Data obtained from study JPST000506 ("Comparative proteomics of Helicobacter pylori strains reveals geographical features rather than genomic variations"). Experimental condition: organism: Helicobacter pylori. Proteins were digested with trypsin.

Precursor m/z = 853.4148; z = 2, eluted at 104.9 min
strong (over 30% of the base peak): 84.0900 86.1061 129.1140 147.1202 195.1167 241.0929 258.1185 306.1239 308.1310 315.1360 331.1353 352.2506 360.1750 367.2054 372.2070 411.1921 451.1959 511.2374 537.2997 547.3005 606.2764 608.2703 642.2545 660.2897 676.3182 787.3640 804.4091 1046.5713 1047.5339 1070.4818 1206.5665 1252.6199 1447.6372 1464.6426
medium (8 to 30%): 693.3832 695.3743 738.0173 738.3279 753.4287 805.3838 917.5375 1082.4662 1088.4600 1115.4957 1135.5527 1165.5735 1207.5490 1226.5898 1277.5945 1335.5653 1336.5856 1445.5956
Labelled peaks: 537.2997 -> y5, 642.2545 -> b6, 693.3832 -> y7, 1046.5713 -> y11-18, 1047.5339 -> y11-17, 1070.4818 -> b11, 1252.6199 -> y13
Best hit: STQHGMSNGLGVGIGYK
Certainty: 45%
Other candidates: STQHGMSNGLGVGLGYK, 45%
Leucine and isoleucine cannot be told apart here.